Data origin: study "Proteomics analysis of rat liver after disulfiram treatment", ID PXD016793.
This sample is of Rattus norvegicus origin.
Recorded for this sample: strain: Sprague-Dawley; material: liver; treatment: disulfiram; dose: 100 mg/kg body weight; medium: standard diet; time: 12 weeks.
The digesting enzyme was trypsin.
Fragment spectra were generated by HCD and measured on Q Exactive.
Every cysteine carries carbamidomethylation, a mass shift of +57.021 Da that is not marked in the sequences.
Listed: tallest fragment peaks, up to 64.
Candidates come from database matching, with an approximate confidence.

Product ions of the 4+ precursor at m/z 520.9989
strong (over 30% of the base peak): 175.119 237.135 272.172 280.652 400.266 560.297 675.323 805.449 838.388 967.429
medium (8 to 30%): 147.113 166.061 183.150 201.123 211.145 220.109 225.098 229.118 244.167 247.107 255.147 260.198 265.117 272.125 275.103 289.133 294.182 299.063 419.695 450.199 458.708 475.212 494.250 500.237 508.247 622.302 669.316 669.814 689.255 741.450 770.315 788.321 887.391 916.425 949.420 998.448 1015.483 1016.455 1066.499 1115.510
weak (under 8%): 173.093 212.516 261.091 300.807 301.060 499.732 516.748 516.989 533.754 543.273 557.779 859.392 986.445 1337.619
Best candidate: KVEYSHGDVVEYDCKPR (almost certain)
Modifications: only the fixed ones; Molecular formula: C90H137N25O30S; Precursor mass error: -0.9 ppm; Intensity explained: 65%; Cleavages seen: 10 of 16; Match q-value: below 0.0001; Neutral mass: 2079.966 Da
Annotation: 175.119: y1 | 272.172: y2 | 400.266: y3 | 560.297: y4 | 280.652: y4^2 | 675.323: y5 | 838.388: y6 | 419.695: y6^2 | 967.429: y7 | 1066.499: y8 | 533.754: y8^2 | 1337.619: y11 | 669.316: y11^2 | 458.708: b8^2 | 1015.483: b9 | 508.247: b9^2 | 557.779: b10^2 | 622.302: b11^2 | 255.147: y2-NH3 | 543.273: y4-NH3 | 949.420: y7-H2O | 475.212: y7-H2O^2 | 211.145: b2-NH3 | 450.199: b8-NH3^2 | 998.448: b9-NH3 | 499.732: b9-NH3^2 | 516.748: precursor-NH3^4 | 201.123: internal-VE-CO | 225.098: internal-SH | 229.118: internal-VE | 272.125: internal-GDV | 289.133: internal-CK | 669.814: y11^2 iso1